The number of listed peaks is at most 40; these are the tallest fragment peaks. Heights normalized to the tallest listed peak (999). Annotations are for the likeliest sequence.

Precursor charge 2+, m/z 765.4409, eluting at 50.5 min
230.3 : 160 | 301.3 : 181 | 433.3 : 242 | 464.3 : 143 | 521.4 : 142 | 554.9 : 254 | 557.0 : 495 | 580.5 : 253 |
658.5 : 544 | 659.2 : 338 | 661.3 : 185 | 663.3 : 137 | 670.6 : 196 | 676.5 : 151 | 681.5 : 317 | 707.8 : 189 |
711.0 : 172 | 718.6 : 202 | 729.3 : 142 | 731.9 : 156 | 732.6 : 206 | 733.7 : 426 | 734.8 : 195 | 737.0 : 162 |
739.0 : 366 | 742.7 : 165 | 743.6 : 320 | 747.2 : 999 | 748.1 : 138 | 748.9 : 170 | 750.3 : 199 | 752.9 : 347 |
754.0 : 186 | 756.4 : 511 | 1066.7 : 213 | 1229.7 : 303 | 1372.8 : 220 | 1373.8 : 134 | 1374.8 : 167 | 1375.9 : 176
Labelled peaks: 433.3 -> y_2 +GK(tmt), 580.5 -> y_3 +F, 681.5 -> y_4 +T, 1066.7 -> y_8, 1229.7 -> y_9 +Y, 301.3 -> b_1 +(tmt)-A, 464.3 -> b_2 +Y, 521.4 -> b_3 +G, 661.3 -> b_5-H2O, 756.4 -> precursor-H2O^2+
Top candidate: (tmt)-AYGASK(ac)TFGK(tmt)
Probability correct: 99%
Modifications: a TMT 6/10/11-plex tag on the N-terminus, acetylation on K6 and a TMT 6/10/11-plex tag on K10
Formula: C65[13C]8H114N14[15N]2O19
Intensity explained: 24%
Backbone bonds with an ion: 6 of 9
Protein: Replication protein A 70 kDa DNA-binding subunit (RPA1, P27694)
Measured neutral mass: 1528.867 Da
Stretches of unproven order: A4-K6, G9-K10

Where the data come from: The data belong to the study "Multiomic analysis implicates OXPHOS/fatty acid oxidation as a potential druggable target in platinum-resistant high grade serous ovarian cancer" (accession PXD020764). The sample derives from Homo sapiens. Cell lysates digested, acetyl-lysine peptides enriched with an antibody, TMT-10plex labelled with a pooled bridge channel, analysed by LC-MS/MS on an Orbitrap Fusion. Experimental condition: material: cells; health: high grade serous ovarian cancer; extract: acetyl-lysine peptide enrichment (acetylome); multiplexed conditions: cell line pairs (platinum-sensitive and resistant), carboplatin 8 h, 24 h or vehicle, plus bridge channel. Proteolysis: trypsin. Instrument used: Orbitrap Fusion. Fragmentation used: CID. Fragment masses are of low resolution, good to about 0.5 m/z.